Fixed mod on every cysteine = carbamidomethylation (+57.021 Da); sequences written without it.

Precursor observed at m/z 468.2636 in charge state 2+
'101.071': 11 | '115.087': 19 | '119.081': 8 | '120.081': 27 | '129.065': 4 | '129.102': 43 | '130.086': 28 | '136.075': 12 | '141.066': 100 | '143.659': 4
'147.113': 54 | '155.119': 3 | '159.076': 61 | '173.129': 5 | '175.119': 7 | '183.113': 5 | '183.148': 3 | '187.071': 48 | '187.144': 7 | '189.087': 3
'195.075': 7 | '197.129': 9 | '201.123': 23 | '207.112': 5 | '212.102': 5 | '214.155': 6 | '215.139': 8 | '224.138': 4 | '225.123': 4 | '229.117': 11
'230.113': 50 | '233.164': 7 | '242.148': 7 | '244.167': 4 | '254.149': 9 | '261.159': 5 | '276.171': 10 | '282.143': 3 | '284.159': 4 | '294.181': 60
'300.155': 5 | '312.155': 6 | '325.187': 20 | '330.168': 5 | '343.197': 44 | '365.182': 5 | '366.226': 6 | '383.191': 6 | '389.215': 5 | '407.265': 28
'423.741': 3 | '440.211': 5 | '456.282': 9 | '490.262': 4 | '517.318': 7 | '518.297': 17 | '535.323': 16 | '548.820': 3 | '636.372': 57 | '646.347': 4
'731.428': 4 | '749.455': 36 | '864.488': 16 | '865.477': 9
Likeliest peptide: ADLTQLFK (secure, 99%)
Mods: none; Precursor mass error: +0.3 ppm; Neutral mass: 934.513 Da
Annotation:
'101.071': 11 = immonium Q | '115.087': 19 = unassigned | '119.081': 8 = unassigned | '120.081': 27 = immonium F | '129.065': 4 = unassigned | '129.102': 43 = y1-H2O | '130.086': 28 = y1-NH3 | '136.075': 12 = unassigned | '141.066': 100 = unassigned | '143.659': 4 = unassigned
'147.113': 54 = y1 | '155.119': 3 = unassigned | '159.076': 61 = a2 | '173.129': 5 = unassigned | '175.119': 7 = unassigned | '183.113': 5 = unassigned | '183.148': 3 = unassigned | '187.071': 48 = b2 | '187.144': 7 = int LT-CO | '189.087': 3 = unassigned
'195.075': 7 = unassigned | '197.129': 9 = int LT-H2O | '201.123': 23 = int DL-CO | '207.112': 5 = unassigned | '212.102': 5 = int TQ-H2O | '214.155': 6 = int QL-CO | '215.139': 8 = int LT | '224.138': 4 = unassigned | '225.123': 4 = unassigned | '229.117': 11 = int DL
'230.113': 50 = int TQ | '233.164': 7 = int LF-CO | '242.148': 7 = int QL | '244.167': 4 = unassigned | '254.149': 9 = unassigned | '261.159': 5 = int LF | '276.171': 10 = y2-H2O | '282.143': 3 = b3-H2O | '284.159': 4 = unassigned | '294.181': 60 = y2
'300.155': 5 = b3 | '312.155': 6 = int DLT-H2O | '325.187': 20 = int LTQ-H2O | '330.168': 5 = int DLT | '343.197': 44 = int LTQ | '365.182': 5 = unassigned | '366.226': 6 = y6-H2O²⁺ | '383.191': 6 = b4-H2O | '389.215': 5 = unassigned | '407.265': 28 = y3
'423.741': 3 = y7-H2O²⁺ | '440.211': 5 = unassigned | '456.282': 9 = int LTQL | '490.262': 4 = unassigned | '517.318': 7 = unassigned | '518.297': 17 = y4-NH3 | '535.323': 16 = y4 | '548.820': 3 = unassigned | '636.372': 57 = y5 | '646.347': 4 = unassigned
'731.428': 4 = unassigned | '749.455': 36 = y6 | '864.488': 16 = y7 | '865.477': 9 = unassigned

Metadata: Proteolysis was carried out with trypsin. Run on Q Exactive, fragmented with HCD.